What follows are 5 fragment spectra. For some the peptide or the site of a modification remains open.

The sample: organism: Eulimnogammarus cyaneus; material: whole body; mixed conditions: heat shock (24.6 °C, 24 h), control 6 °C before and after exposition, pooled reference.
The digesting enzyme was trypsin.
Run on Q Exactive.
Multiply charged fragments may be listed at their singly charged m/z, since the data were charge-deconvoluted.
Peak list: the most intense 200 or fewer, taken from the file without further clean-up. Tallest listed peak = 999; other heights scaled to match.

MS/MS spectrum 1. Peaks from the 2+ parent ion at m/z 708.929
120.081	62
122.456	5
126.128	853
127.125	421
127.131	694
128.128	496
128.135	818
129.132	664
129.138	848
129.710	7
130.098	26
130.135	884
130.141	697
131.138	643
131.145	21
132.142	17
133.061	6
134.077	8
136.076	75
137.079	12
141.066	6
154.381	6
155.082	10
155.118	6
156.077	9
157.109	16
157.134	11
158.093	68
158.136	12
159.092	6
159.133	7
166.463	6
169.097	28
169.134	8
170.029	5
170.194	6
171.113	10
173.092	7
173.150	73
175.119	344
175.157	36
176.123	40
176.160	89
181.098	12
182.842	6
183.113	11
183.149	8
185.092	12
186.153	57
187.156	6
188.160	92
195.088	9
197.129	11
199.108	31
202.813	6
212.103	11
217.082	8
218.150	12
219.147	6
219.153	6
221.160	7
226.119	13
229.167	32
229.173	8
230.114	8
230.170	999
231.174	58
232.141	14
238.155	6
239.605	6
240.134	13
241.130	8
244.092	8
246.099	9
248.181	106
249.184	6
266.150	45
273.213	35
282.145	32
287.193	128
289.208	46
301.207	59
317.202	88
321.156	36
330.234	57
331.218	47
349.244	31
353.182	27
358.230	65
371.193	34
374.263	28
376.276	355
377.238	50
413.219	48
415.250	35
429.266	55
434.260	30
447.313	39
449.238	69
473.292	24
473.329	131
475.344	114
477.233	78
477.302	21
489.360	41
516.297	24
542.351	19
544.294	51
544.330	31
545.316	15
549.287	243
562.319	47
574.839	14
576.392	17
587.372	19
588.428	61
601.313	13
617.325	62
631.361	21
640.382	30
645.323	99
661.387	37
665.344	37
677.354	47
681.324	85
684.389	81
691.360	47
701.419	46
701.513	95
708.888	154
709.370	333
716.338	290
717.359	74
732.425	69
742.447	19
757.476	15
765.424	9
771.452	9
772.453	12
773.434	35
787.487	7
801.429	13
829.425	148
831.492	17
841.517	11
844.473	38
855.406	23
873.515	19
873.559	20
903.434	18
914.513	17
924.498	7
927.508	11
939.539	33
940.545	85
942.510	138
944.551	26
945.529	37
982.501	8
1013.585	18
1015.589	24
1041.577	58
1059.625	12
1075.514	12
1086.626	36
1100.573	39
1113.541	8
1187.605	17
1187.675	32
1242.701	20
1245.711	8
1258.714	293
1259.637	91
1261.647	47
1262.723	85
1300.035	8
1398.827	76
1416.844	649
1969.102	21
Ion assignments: no assignments
Proposed peptide: no peptide assigned

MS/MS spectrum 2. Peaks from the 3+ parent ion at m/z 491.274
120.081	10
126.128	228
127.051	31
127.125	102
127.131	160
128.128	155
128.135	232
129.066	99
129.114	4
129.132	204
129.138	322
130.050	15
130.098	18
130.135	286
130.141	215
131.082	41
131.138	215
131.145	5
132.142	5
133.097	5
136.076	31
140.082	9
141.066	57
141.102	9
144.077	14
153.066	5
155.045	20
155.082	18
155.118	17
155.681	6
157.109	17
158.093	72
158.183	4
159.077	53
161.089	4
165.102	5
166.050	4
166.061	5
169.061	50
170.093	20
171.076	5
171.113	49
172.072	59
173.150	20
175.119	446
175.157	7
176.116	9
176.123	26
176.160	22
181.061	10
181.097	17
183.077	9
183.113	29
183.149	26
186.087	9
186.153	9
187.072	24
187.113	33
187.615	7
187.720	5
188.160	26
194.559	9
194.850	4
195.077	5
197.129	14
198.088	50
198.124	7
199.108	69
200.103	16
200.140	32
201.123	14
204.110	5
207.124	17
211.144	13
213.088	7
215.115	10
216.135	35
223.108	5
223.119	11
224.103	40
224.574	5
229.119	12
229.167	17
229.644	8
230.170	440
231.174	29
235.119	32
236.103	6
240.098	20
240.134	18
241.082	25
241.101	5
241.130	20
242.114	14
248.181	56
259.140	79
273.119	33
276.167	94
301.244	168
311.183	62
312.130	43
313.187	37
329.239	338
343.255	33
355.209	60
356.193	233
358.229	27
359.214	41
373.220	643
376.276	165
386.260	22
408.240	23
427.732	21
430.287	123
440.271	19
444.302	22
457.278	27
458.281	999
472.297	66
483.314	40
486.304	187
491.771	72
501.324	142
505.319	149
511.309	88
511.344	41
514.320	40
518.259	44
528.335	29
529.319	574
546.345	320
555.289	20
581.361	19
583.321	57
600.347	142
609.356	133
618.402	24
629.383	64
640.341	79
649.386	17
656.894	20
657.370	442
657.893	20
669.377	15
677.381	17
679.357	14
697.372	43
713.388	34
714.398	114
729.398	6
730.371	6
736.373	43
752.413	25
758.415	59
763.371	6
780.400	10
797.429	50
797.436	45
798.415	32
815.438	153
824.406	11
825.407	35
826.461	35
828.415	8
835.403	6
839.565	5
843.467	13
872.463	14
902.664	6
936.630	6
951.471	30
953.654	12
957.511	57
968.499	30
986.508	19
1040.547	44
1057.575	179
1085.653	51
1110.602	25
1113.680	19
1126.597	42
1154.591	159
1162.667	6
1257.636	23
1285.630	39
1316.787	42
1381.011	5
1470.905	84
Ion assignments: 458.281 b2 | 373.220 y3 | 529.319 y4 | 175.119 y1 | 230.170 whole tag | 129.138 reporter | 130.135 reporter | 356.193 y3-NH3 | 128.135 reporter | 126.128 reporter | 131.138 reporter | 130.141 reporter | 129.132 reporter | 127.131 reporter | 128.128 reporter | 815.438 b5 | 430.287 a2 | 127.125 reporter | 276.167 y2 | 511.309 y4-H2O | 259.140 y2-NH3 | 158.093 y1-NH3 | 199.108 int. PT | 355.209 y3-H2O | 797.429 b5-H2O | 171.113 int. PT-CO | 343.255 b1 | 187.113 y3++ | 231.174 whole tag 13C | 176.123 y1 13C | 440.271 b2-H2O | 157.109 y1-H2O | 181.097 int. PT-H2O | 201.123 int. DL-CO | 229.119 int. DL | 187.615 y3++ 13C | 132.142 reporter 13C | 131.145 reporter | 129.114 immonium R
Proposed peptide: (tmt)-LDLEDQRPTR
How sure: 95%
Monoisotopic mass: 1470.7993 Da; Backbone bonds with an ion: 7 of 9; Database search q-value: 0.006

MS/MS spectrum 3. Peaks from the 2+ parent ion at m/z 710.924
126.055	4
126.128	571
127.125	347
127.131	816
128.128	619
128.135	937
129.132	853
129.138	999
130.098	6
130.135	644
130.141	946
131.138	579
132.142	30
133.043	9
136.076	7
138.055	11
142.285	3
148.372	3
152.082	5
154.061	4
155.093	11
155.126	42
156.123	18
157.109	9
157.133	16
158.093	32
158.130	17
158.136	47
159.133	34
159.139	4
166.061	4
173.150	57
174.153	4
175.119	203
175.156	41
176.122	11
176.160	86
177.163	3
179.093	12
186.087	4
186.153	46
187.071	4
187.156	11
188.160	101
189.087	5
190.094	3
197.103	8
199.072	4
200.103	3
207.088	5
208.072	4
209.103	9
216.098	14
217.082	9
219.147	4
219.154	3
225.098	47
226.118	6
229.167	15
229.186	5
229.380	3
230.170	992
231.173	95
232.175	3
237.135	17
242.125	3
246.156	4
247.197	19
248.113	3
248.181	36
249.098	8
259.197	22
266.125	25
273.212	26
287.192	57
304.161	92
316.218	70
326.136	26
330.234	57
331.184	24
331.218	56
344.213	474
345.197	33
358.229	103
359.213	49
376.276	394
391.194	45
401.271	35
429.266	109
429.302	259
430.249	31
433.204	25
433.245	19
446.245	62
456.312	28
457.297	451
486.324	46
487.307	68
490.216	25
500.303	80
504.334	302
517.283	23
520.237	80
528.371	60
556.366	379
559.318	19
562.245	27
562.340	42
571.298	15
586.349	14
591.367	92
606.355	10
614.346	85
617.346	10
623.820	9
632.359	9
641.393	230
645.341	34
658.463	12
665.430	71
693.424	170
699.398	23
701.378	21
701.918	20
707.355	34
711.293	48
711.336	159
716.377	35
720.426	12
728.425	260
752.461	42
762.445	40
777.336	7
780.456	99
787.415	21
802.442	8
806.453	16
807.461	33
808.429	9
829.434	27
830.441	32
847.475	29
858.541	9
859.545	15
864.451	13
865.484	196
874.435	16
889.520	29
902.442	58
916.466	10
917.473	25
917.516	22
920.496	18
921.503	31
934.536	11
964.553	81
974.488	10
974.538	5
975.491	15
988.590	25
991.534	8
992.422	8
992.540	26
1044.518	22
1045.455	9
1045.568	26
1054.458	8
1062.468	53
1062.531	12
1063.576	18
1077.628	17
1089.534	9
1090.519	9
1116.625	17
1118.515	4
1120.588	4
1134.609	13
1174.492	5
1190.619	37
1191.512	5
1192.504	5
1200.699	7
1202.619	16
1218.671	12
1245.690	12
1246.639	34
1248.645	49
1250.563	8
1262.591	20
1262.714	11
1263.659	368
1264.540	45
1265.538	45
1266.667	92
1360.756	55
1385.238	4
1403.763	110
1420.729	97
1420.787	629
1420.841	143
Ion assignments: no assignments
Proposed peptide: unknown

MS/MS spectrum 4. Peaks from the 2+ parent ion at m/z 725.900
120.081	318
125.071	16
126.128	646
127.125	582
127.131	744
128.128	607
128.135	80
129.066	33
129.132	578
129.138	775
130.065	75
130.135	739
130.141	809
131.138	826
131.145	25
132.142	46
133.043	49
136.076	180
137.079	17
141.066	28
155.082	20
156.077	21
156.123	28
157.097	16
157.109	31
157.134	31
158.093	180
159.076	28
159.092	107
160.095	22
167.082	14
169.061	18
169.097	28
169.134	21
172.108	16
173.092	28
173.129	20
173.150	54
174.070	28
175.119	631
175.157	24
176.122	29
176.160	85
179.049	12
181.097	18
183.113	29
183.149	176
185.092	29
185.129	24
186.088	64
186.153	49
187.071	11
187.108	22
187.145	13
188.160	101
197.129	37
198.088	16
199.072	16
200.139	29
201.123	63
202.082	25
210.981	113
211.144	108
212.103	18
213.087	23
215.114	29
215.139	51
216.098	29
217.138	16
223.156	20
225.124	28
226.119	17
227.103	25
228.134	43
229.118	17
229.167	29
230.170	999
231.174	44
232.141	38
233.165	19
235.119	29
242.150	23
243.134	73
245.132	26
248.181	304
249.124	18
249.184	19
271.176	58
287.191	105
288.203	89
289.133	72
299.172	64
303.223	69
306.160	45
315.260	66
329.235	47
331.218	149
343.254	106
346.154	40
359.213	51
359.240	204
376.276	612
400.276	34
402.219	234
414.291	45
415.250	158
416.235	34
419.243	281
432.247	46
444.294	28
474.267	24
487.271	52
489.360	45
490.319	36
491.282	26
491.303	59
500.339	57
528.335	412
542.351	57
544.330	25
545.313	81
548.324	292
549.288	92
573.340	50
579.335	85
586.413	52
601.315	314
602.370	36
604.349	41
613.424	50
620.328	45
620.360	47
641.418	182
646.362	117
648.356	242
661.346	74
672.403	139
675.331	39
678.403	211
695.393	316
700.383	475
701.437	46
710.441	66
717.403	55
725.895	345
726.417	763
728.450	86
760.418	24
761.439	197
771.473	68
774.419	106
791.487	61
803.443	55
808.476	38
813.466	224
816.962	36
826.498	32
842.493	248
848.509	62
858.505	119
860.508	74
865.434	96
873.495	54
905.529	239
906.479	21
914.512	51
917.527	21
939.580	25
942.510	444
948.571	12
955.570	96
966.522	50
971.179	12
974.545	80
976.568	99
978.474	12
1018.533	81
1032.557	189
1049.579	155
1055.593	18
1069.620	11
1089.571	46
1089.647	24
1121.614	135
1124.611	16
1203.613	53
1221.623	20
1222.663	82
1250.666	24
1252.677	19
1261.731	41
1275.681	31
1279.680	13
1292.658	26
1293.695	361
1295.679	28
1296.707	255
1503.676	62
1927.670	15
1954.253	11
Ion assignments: 230.170 whole tag | 131.138 reporter | 130.141 reporter | 129.138 reporter | 127.131 reporter | 130.135 reporter | 126.128 reporter | 175.119 y1 | 128.128 reporter | 127.125 reporter | 129.132 reporter | 725.895 precursor++ | 120.081 immonium F | 419.243 y3 | 842.493 b6-H2O | 648.356 b4 | 402.219 b2 | 761.439 b5 | 1032.557 b8 | 158.093 y1-NH3 | 1049.579 y9 | 287.191 b1 | 549.288 b3 | 128.135 reporter | 860.508 b6 | 289.133 y2-NH3 | 803.443 y7 | 620.360 a4 | 132.142 reporter 13C | 306.160 y2 | 231.174 whole tag 13C | 157.109 y1-H2O | 176.122 y1 13C | 131.145 reporter | 917.527 b7
Proposed peptide: (tmt)-GDFVLVGDLMR
How sure: 98%
Monoisotopic mass: 1449.7853 Da; Backbone bonds with an ion: 10 of 10; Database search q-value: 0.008

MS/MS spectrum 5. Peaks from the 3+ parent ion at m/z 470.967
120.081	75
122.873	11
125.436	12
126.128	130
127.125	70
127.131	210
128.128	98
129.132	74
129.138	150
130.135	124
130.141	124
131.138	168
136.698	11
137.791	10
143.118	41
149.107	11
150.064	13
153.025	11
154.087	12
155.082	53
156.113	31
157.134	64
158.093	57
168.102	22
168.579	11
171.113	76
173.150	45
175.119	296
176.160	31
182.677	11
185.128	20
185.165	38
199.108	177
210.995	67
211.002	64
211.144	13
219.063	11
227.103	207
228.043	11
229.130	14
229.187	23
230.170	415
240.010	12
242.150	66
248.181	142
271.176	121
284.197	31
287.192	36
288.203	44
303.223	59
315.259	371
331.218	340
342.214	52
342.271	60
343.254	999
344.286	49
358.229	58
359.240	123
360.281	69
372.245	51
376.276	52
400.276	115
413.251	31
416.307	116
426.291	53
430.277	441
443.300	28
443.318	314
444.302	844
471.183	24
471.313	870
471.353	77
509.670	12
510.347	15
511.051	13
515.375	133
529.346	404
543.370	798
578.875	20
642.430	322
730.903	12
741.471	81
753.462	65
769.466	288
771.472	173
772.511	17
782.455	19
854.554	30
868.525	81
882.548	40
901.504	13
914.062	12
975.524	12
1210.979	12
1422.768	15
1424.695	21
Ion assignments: no assignments
Proposed peptide: no peptide assigned